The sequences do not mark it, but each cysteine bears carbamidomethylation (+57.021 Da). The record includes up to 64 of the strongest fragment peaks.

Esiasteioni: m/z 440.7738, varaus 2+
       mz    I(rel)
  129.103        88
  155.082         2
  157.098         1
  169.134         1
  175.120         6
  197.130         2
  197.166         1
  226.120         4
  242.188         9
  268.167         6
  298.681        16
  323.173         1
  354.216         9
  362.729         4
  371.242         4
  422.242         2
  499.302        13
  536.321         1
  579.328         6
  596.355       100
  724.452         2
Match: [Carbamyl]-LKPGAPVR (confidence 99%)
Modifications: carbamylation on the N-terminus; Calculated mass: 879.5290 Da; Mass error: +4.6 ppm; Matched intensity: 96%; Bonds covered: 5 of 7; Precursor neutral mass: 879.533 Da
Ion assignments:
y6: 596.355
a1: 129.103
y6(2+): 298.681
y5: 499.302
y3-NH3: 354.216
b2-NH3: 268.167
y6-NH3: 579.328
y1: 175.120
y3: 371.242
int. PGA: 226.120
y7(2+): 362.729
y7: 724.452
b4-NH3: 422.242
int. PV: 197.130
int. PG: 155.082
int. PGAP: 323.173
b1: 157.098
int. PV-CO: 169.134

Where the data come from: Species: Homo sapiens. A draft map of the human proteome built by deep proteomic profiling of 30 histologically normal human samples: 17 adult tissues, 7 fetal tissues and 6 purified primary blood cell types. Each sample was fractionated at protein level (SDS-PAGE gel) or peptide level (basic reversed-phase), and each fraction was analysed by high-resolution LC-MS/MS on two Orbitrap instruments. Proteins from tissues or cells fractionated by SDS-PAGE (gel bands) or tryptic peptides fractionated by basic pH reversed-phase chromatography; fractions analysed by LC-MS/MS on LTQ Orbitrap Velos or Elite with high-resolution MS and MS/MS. Conditions of this sample: clinical group: histologically normal; time: adult; material: heart; extract: basic reversed-phase peptide fractionation; method: basic reversed-phase fractionation, LTQ Orbitrap Velos; fraction: 19. The peptides come from proteins digested with trypsin. Fragmented using HCD.